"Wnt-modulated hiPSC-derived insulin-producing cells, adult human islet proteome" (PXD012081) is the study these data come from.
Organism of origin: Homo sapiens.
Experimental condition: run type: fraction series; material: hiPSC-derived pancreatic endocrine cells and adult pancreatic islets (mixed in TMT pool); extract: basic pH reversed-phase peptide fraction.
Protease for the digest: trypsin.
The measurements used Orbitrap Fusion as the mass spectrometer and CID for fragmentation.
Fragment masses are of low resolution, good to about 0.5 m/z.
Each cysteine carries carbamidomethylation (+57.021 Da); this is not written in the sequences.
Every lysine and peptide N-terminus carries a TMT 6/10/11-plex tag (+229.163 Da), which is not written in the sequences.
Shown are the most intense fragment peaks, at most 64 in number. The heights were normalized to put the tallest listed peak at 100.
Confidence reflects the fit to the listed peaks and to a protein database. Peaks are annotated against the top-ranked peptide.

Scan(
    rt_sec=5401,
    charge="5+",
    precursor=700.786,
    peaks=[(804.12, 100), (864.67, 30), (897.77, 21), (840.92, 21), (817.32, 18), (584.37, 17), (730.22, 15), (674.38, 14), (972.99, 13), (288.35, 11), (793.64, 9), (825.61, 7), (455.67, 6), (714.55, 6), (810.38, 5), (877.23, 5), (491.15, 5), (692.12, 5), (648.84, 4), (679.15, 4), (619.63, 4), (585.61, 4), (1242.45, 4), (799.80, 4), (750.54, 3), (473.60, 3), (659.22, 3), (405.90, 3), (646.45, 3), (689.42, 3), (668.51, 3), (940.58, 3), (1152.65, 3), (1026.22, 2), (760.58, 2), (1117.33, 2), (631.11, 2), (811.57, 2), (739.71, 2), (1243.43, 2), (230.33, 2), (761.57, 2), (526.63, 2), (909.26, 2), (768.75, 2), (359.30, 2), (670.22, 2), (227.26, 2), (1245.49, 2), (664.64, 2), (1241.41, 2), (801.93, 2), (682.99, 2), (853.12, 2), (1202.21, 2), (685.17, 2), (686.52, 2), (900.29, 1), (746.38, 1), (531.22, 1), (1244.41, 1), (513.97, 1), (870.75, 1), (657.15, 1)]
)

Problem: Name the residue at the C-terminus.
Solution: Arginine (R).

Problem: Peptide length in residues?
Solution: It contains 26 residues.

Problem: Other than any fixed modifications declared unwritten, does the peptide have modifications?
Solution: No reportable modification.

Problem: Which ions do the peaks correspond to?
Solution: 288.35 (y2 +LR), 646.45 (y6), 793.64 (y17+++), 840.92 (y19+++ +AA), 864.67 (y20+++ +A), 897.77 (y21+++ +V), 972.99 (y23+++ +PE), 584.37 (b3 +EPQ), 810.38 (b5 +PE), 817.32 (y18+++ or y13++), 811.57 (b5 isotope)

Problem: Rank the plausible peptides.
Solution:
* EPQPEVAAAEEEKLHKPPADSGVDLR (secure)

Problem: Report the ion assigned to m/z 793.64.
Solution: mz=793.64; ion=y17+++; description=the last 17 residues (EEEKLHKPPADSGVDLR), charge 3+